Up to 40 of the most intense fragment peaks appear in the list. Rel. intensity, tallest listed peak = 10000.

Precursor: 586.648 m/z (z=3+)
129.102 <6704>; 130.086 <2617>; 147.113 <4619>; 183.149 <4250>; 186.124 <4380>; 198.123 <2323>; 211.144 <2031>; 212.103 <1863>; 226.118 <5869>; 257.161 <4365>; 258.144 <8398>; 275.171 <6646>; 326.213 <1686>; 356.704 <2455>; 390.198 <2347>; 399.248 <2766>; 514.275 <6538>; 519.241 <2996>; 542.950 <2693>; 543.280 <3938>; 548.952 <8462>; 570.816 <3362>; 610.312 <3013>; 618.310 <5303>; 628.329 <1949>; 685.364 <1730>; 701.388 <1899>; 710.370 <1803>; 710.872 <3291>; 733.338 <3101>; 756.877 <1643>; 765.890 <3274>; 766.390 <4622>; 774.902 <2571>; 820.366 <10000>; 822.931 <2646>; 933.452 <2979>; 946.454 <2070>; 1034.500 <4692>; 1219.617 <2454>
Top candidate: LPQTVK(+57.02)TLSDVEDQK (confidence 90%)
Modifications: carbamidomethylation on K6 | Monoisotopic mass: 1756.9207 Da | Intensity explained: 72% | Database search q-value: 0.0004
Fragment annotation: 129.102 (y1-18), 130.086 (y1-17), 147.113 (y1), 183.149 (a2), 198.123 (int(PQ-28)), 211.144 (b2), 226.118 (int(PQ)), 257.161 (y2-18), 258.144 (y2-17), 275.171 (y2), 390.198 (y3), 519.241 (y4), 548.952 (y14^3), 570.816 (b10^2), 610.312 (y10^2), 618.310 (y5), 710.370 (y12^2), 733.338 (y6), 765.890 (y13-17^2), 766.390 (y13-17^2+i), 820.366 (y7), 822.931 (y14^2), 933.452 (y8), 1034.500 (y9), 1219.617 (y10)

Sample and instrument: Digested with trypsin. Instrument = Orbitrap Exploris 480; fragmentation = HCD.